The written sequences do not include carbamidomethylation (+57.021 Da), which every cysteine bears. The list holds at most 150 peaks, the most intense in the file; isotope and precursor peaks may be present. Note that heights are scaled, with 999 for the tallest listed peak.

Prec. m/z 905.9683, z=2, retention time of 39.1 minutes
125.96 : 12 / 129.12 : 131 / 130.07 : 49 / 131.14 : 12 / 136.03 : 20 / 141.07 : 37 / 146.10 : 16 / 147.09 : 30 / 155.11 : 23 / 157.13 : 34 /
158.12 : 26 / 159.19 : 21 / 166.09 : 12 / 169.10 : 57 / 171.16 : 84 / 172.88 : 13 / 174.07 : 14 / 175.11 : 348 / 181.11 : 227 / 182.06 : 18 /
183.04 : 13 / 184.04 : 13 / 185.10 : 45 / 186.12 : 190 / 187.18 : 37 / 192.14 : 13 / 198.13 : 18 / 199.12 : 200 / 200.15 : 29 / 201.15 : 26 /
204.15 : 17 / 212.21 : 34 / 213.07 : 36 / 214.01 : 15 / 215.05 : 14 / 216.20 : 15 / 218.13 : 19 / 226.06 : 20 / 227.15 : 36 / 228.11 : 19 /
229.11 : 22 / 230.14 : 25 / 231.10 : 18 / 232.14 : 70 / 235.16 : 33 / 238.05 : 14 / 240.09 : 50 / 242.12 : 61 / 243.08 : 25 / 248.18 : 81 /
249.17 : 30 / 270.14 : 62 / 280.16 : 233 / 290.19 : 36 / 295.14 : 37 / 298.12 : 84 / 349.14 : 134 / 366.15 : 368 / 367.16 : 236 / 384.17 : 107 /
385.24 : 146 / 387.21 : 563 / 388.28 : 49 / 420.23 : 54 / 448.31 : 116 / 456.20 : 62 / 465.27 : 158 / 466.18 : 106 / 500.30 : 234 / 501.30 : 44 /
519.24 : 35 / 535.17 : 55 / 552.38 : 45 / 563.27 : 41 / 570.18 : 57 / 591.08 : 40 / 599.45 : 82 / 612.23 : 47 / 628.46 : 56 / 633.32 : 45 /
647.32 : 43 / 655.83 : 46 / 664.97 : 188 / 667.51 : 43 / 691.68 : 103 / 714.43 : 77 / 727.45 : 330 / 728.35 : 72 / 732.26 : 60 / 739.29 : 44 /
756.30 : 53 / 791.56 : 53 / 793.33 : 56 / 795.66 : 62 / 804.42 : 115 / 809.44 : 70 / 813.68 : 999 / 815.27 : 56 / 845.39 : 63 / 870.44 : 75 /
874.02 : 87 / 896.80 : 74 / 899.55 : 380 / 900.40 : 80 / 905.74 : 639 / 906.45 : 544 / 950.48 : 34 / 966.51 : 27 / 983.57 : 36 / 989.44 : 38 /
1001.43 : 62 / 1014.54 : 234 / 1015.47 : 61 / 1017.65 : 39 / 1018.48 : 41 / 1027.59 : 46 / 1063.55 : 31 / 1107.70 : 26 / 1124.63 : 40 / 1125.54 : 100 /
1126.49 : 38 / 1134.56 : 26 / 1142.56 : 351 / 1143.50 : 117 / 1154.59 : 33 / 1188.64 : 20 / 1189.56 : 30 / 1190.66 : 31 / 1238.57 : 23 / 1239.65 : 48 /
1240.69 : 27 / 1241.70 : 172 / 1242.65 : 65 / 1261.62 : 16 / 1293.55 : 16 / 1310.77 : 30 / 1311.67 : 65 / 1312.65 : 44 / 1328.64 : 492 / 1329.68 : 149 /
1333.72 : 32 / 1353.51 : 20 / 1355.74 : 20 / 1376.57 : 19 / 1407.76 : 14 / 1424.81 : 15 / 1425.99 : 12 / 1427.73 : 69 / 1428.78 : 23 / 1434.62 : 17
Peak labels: 175.11 (y1); 290.19 (y2); 387.21 (y3); 500.30 (y4); 599.45 (y5); 727.45 (y6); 899.55 (y8); 1014.54 (y9); 1142.56 (y10); 1241.70 (y11); 1328.64 (y12); 664.97 (y12^2); 1427.73 (y13); 714.43 (y13^2); 813.68 (y15^2); 186.12 (b2); 384.17 (b4); 157.13 (y1-H2O); 1124.63 (y10-H2O); 1125.54 (y10-NH3); 1310.77 (y12-H2O); 804.42 (y15-H2O^2); 169.10 (b2-NH3); 366.15 (b4-H2O); 465.27 (b5-H2O); 552.38 (b6-H2O); 388.28 (y3 isotope); 501.30 (y4 isotope); 728.35 (y6 isotope); 900.40 (y8 isotope); 1015.47 (y9 isotope); 1126.49 (y10-NH3 isotope); 1143.50 (y10 isotope); 1242.65 (y11 isotope); 1329.68 (y12 isotope); 1428.78 (y13 isotope)
Suggested sequence: ANPTVSVQDGDKVLPDR, very high
Formula: C76H127N23O28 | Monoisotopic mass: 1809.9221 Da | Mass error: -0.0 ppm | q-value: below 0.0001 | Precursor neutral mass: 1809.922 Da

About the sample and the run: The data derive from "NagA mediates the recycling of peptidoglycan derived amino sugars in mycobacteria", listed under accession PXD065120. The analysed material came from Mycolicibacterium smegmatis. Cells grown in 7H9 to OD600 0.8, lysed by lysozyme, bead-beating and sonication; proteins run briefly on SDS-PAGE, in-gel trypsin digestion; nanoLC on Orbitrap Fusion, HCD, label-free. Experimental condition: material: whole cells; medium: Middlebrook 7H9; time: mid-exponential phase (OD600 0.8); genotype: nagA deletion mutant. Enzyme: trypsin. Acquisition instrument: Orbitrap Fusion. Fragments were measured at unit resolution, so match them within 0.5 m/z.